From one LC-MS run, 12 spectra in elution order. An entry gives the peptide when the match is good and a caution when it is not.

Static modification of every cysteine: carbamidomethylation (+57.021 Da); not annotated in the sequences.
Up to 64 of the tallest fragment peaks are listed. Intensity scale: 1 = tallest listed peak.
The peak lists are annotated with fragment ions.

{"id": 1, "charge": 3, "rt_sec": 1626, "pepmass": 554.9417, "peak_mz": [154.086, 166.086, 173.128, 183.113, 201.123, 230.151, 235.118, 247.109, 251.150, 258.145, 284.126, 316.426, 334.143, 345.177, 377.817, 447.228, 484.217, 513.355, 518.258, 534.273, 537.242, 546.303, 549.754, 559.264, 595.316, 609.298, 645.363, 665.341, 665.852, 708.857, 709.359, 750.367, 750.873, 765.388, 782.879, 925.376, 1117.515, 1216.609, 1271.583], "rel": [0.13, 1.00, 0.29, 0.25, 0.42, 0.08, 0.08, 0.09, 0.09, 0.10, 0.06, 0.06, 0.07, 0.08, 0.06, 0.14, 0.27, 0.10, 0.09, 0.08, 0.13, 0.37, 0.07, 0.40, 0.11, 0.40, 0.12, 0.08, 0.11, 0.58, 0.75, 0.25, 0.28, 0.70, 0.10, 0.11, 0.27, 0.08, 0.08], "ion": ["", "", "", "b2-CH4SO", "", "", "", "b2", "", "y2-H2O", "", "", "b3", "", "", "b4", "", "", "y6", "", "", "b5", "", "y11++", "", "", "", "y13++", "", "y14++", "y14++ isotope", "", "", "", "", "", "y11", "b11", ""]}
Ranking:
- VM(ox)SLVAERENAGGGEK	good, 90%
Formula: C67H115N21O26S
Precursor error: -0.6 ppm
Share of listed intensity explained: 38%
Bonds covered: 6 of 15
From protein: Complement C4 (LOC106573398, A0ABM3EVL7)
Protein's organism: Salmo salar

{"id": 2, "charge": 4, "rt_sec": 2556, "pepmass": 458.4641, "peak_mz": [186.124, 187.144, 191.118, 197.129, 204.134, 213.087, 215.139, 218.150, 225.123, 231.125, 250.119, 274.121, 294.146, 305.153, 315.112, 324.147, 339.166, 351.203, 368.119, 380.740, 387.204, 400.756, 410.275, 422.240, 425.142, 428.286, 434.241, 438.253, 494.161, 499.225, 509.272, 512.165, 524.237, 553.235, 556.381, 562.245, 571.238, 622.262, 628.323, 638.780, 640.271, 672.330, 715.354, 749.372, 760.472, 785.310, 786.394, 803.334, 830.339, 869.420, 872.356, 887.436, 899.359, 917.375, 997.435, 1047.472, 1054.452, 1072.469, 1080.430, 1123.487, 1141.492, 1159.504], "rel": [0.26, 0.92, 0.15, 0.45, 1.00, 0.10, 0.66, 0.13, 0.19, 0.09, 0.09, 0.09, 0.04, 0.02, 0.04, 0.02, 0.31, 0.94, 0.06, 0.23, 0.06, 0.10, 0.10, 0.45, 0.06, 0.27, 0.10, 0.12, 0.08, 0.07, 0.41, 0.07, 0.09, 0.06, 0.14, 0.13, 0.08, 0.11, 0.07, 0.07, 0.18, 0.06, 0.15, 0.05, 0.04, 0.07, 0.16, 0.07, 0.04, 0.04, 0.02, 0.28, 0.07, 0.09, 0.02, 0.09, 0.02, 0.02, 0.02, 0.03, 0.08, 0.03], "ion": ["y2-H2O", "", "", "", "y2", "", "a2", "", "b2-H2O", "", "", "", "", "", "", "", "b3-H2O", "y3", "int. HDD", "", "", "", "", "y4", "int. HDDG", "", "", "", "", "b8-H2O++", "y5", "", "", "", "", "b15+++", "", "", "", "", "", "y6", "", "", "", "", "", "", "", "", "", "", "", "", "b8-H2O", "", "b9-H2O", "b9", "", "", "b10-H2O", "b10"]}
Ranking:
- ELNYKHDDGSYSAFGK	good, 90%
Formula: C81H115N21O28
Precursor error: +2.9 ppm
Share of listed intensity explained: 47%
Bonds covered: 7 of 15
Further peaks fit a co-eluting peptide: TIICTASGHWTK (3+, m/z 458.90): 434.241 y3, 628.323 y5, 715.354 y6, 786.394 y7, 887.436 y8, 1047.472 y9

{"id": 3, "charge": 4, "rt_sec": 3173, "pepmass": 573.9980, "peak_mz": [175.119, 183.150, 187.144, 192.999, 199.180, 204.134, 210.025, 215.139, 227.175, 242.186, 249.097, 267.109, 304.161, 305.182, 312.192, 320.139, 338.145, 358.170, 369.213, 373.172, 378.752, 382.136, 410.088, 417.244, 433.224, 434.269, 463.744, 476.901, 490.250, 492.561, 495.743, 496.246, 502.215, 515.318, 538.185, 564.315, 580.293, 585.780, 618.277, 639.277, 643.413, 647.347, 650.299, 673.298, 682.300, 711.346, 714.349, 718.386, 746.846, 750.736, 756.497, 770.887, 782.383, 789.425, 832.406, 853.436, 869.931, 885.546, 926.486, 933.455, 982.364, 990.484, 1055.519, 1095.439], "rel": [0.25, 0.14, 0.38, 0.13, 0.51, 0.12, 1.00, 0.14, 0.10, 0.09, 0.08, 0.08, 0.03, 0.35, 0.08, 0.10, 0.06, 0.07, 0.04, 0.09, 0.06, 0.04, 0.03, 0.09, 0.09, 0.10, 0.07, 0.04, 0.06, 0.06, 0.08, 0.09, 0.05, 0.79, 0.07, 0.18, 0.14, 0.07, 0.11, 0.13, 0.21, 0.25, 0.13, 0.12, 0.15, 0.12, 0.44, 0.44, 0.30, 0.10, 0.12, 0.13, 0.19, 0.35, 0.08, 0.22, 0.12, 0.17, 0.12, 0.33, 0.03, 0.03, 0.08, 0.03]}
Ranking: unassigned
Seems to contain ions of: LLKEDEHAAM(ox)FLER (3+, m/z 573.29): 175.119 y1, 227.175 b2, 304.161 y2, 417.244 y3, 564.315 y4, 711.346 y5, 782.383 y6, 990.484 y8

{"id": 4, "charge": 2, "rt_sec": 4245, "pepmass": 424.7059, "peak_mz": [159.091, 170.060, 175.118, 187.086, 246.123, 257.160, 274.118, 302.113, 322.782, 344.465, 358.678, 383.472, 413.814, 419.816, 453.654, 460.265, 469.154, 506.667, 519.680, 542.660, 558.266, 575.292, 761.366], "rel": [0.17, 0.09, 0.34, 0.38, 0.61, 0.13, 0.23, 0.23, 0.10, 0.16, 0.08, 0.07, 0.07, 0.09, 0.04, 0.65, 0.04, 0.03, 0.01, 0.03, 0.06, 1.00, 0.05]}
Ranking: unknown

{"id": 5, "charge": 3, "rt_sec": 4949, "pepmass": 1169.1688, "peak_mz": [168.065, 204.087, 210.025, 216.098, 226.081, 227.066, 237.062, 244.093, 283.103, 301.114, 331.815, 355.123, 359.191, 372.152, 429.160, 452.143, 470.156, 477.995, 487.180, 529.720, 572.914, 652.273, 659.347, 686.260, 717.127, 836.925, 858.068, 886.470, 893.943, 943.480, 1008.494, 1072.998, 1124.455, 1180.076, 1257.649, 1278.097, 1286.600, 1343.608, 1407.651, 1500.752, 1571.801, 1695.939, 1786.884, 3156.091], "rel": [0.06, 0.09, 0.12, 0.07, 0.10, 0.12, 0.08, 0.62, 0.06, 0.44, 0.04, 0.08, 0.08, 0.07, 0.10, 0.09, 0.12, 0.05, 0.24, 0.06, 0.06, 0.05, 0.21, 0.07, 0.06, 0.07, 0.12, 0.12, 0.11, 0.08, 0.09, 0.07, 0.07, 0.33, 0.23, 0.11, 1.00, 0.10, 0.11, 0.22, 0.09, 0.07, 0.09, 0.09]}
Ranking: no peptide assigned

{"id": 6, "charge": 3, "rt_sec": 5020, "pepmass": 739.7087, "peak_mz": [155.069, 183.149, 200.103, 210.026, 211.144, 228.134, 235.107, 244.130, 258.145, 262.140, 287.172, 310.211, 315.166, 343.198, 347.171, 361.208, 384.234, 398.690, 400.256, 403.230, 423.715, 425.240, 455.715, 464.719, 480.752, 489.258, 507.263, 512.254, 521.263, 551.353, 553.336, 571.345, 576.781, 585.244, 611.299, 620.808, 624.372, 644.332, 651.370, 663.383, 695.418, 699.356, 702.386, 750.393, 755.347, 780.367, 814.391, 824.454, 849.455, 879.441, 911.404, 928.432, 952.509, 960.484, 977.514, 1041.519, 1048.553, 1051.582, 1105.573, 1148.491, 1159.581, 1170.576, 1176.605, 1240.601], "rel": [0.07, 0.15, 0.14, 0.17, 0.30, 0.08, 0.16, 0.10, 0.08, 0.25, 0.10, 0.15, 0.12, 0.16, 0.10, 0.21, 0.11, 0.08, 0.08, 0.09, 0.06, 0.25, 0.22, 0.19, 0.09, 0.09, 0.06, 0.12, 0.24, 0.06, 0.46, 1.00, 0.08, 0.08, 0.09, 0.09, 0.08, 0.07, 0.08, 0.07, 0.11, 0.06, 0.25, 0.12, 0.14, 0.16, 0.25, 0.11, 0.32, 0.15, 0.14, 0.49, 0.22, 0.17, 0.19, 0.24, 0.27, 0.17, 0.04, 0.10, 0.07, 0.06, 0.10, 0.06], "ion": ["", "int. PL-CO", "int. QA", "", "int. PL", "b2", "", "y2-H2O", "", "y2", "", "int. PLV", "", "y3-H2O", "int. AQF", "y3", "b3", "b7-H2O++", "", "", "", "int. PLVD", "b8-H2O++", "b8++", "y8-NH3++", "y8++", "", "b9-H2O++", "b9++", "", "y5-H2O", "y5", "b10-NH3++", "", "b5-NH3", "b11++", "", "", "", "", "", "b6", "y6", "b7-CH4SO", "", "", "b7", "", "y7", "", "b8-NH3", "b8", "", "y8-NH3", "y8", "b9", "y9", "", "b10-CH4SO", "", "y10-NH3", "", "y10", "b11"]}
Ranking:
- QVRPM(ox)ADNLQAQFMPLVDK	firm, 99%
Formula: C96H157N27O29S2
Precursor error: -1.8 ppm
Share of listed intensity explained: 74%
Bonds covered: 13 of 18
From protein: Type-4 ice-structuring protein LS-12 (AFP4, B9EPP5)
Protein's organism: Salmo salar

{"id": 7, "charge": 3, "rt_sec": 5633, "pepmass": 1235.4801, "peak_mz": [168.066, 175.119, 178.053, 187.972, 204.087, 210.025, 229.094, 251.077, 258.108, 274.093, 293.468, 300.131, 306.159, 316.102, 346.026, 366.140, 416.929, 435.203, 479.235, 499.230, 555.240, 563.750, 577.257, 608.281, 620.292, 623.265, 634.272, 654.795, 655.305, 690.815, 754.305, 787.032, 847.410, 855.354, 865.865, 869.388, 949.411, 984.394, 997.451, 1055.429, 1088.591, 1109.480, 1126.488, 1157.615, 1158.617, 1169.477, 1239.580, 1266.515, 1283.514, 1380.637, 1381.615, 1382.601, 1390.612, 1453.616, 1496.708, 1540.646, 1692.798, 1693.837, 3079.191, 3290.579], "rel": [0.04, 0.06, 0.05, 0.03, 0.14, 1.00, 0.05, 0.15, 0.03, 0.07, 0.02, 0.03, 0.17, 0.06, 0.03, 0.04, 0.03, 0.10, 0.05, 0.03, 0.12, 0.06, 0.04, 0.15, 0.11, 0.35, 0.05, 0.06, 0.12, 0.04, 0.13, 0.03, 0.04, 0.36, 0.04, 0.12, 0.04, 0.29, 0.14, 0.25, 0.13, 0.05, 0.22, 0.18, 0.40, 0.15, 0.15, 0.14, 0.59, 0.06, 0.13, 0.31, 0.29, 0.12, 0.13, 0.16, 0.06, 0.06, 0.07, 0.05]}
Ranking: unidentified

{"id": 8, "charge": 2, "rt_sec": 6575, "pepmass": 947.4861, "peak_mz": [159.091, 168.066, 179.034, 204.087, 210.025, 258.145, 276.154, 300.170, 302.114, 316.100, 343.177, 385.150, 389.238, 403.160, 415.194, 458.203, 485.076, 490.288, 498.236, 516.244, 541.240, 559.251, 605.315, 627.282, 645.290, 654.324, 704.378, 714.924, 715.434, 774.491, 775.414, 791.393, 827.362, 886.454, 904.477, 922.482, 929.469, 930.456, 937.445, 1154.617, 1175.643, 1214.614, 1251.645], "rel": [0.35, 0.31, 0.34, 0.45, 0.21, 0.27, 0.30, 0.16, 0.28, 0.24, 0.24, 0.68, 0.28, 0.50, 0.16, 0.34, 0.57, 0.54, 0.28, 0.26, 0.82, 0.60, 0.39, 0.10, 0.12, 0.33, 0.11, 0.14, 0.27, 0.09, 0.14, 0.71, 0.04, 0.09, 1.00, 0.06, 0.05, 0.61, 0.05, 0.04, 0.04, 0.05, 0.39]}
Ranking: unknown

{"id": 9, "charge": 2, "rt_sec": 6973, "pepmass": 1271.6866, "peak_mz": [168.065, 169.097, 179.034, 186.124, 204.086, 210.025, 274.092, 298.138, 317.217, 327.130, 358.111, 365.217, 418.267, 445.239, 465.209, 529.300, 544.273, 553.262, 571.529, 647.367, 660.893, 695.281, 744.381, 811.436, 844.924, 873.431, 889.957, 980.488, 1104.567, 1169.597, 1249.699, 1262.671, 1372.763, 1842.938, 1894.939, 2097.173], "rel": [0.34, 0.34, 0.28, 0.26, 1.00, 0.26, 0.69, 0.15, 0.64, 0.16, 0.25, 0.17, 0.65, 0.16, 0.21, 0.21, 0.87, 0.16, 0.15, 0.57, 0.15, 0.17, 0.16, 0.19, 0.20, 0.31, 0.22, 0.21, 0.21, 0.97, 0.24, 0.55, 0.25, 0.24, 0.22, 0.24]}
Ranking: unknown

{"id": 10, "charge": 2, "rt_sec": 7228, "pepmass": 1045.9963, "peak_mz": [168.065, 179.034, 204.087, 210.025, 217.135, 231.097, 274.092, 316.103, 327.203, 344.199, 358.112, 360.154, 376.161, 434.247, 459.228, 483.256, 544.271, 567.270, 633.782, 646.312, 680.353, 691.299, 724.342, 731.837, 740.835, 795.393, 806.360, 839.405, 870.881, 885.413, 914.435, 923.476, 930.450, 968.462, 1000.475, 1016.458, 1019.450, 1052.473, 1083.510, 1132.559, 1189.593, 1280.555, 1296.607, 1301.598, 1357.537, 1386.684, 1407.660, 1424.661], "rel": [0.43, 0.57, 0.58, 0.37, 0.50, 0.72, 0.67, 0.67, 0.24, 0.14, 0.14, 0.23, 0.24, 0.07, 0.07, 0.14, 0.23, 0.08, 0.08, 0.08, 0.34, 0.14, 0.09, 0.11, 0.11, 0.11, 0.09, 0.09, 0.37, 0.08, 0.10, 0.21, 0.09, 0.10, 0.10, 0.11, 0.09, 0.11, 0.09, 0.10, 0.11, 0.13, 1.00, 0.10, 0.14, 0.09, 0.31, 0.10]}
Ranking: unidentified

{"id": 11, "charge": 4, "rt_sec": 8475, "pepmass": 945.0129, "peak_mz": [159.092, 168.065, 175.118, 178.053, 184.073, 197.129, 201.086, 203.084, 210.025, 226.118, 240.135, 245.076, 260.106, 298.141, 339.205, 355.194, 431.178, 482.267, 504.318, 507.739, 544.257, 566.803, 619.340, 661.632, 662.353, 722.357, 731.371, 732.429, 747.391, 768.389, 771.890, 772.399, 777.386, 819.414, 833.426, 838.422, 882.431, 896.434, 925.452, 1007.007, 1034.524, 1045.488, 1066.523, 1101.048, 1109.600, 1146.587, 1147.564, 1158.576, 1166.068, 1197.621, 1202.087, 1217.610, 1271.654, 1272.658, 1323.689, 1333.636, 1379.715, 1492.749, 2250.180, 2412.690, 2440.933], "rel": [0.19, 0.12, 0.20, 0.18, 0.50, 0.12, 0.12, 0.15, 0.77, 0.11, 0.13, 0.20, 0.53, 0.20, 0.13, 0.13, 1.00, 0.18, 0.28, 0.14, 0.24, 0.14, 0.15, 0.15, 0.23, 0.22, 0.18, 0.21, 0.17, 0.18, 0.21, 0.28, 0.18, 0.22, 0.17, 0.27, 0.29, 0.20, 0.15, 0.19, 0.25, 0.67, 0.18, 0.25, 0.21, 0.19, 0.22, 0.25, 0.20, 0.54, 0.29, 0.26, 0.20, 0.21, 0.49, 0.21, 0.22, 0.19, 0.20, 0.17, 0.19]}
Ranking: not identified

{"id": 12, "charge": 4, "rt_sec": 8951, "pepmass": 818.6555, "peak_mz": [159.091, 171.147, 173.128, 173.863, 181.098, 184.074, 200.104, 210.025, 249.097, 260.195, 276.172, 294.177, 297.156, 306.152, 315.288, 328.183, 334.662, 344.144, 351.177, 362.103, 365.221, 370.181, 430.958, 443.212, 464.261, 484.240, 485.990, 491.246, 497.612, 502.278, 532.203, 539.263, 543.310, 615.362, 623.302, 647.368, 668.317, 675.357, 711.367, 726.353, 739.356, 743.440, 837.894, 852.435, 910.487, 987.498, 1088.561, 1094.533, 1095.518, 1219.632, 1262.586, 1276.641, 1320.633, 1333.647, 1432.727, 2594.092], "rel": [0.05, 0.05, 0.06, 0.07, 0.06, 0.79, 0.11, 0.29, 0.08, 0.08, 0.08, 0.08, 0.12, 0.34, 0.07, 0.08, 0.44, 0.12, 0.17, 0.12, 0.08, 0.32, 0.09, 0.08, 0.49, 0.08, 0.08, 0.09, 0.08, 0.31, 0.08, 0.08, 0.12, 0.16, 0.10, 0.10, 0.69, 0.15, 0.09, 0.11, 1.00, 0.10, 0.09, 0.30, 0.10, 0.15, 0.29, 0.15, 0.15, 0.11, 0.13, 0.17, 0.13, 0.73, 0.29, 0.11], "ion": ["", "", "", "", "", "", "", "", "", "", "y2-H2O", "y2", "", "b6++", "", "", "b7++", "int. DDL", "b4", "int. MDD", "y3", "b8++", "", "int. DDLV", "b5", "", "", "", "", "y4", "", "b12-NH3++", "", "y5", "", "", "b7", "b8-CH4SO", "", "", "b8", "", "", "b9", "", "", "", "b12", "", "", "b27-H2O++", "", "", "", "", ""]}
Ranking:
- HGGVIM(ox)GAIGNAVGLMDDLVGGM(ox)SGLSDLHAFK	tentative, 50%
- HGGVIM(ox)GAIGNAVGLM(ox)DDLVGGMSGLSDLHAFK	tentative, 40%
From protein: Hemoglobin subunit alpha (hba, P11251)
Protein's organism: Salmo salar

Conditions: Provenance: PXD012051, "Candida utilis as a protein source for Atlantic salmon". Sample origin: Salmo salar. The sample: material: blood plasma. Enzyme used for proteolysis: trypsin. For these measurements the instrument was Q Exactive.